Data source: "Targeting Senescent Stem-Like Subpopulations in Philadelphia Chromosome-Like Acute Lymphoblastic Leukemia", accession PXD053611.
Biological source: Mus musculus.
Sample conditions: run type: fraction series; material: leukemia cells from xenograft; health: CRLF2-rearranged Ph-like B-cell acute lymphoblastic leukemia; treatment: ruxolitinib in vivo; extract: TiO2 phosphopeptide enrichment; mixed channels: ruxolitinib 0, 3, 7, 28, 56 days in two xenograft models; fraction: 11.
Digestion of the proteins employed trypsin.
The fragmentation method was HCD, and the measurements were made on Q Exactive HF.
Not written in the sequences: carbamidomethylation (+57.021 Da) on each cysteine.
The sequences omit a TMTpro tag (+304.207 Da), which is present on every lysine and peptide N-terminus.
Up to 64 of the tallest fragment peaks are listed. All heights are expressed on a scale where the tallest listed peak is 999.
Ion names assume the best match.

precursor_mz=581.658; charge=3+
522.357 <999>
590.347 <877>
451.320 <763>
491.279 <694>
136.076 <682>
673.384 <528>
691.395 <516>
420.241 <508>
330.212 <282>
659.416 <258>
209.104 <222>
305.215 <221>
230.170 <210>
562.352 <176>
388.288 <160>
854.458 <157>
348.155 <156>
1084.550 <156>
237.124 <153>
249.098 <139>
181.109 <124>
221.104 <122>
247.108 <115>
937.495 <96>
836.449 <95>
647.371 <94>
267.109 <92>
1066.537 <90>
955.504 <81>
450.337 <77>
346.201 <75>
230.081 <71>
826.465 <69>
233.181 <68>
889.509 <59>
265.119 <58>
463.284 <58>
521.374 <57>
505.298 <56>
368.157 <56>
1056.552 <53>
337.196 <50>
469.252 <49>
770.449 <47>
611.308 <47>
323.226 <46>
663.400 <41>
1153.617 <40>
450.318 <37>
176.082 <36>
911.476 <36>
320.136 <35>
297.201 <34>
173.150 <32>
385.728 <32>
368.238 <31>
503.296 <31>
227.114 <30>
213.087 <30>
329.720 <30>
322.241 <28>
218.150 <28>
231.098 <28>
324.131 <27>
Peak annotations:
immonium Y 136.076
HA-CO internal 181.109
HA internal 209.104
TE-H2O internal 213.087
TE internal 231.098
TY-CO internal 237.124
TY-H2O internal 247.108
EH-H2O internal 249.098
TY internal 265.119
EH internal 267.109
cleaved tag 305.215
y3 2+ 330.212
TEH internal 368.157
y4-H2O 2+ 385.728
b1 420.241
y1 451.320
a2 463.284
b2 491.279
y2 522.357
a3 562.352
b3 590.347
b8 2+ 611.308
y3 659.416
a4 663.400
b4-H2O 673.384
b4 691.395
y4-H2O 770.449
a5 826.465
b5-H2O 836.449
b5 854.458
y5 889.509
b6-H2O 937.495
b6 955.504
a7 1056.552
b7-H2O 1066.537
b7 1084.550
y7 1153.617
Best match: DAVTYTEHAK - 99%
Calculated mass: 1741.9496 Da
Matched intensity: 84%
Bonds covered: 9 of 9
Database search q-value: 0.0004